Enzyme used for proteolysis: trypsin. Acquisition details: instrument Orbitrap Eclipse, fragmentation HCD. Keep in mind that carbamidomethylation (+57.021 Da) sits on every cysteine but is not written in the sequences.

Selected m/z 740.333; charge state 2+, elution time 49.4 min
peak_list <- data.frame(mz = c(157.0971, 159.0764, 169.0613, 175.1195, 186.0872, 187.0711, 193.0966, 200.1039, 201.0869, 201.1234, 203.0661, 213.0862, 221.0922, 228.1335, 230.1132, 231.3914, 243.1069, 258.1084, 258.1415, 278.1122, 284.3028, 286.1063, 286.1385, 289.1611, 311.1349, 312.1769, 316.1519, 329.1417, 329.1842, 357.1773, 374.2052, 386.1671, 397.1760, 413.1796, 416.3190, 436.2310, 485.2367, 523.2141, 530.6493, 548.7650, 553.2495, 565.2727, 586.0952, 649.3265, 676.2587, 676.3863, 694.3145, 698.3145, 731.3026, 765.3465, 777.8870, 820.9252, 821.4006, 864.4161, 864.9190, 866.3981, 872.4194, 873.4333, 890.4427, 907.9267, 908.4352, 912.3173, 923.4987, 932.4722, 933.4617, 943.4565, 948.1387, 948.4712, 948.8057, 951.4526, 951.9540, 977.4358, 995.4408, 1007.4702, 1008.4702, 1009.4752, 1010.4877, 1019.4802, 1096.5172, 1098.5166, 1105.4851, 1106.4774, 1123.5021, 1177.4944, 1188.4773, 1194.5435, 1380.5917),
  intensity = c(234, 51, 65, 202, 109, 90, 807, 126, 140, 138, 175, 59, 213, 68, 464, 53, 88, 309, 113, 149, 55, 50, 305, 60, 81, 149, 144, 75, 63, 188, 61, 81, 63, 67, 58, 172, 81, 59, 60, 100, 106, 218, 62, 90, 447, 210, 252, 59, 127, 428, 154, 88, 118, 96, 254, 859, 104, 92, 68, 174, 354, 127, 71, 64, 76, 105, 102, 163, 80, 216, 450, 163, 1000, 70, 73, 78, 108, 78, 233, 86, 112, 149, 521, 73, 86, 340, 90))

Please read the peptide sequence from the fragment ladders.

Precursor: m/z 740.333; charge: 2+; neutral mass: 1478.651 Da.

Series: y; read from: C-terminus; start: water plus a proton (19.018):
y1 175.1195: +156.1017 = R
y2 289.1611: +114.0416 = N
y3 436.2310: +147.0699 = F
y4 565.2727: +129.0417 = E
y5 694.3145: +129.0418 = E
y6 765.3465: +71.0320 = A
y7 866.3981: +101.0516 = T
y8 995.4408: +129.0427 = E
y9 1123.5021: +128.0613 = Q
y10 1194.5435: +71.0414 = A
y12 1380.5917: +186.0482 = tentatively A + D, or E + G, order unknown
Subtract the last y ion from the whole peptide (MH+): 99.07 = V

The b ions, taken from the N-terminus, build up from a proton (1.007):
b 157.0971: +156.0898 = tentatively R, or G + V, order unknown
b 286.1385: +129.0414 = E
b 357.1773: +71.0388 = A
b 485.2367: +128.0594 = Q

The complement of y 1380.5917 lies 57.02 from b 157.0971: G

So the match is VGEAQETAEEFNR, and its mass works out to 1478.664 Da.

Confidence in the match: 99%
What each peak is: 995.4408 -> y8, 866.3981 -> y7, 1123.5021 -> y9, 765.3465 -> y6, 1194.5435 -> y10, 258.1084 -> int. GEA, 286.1385 -> b3, 694.3145 -> y5, 157.0971 -> b2, 565.2727 -> y4, 175.1195 -> y1, 357.1773 -> b4, 436.2310 -> y3, 977.4358 -> y8-H2O, 1106.4774 -> y9-NH3, 258.1415 -> a3, 1105.4851 -> y9-H2O, 553.2495 -> y9-H2O 2+, 1380.5917 -> y12, 485.2367 -> b5, 386.1671 -> int. GEAQ, 329.1842 -> a4, 289.1611 -> y2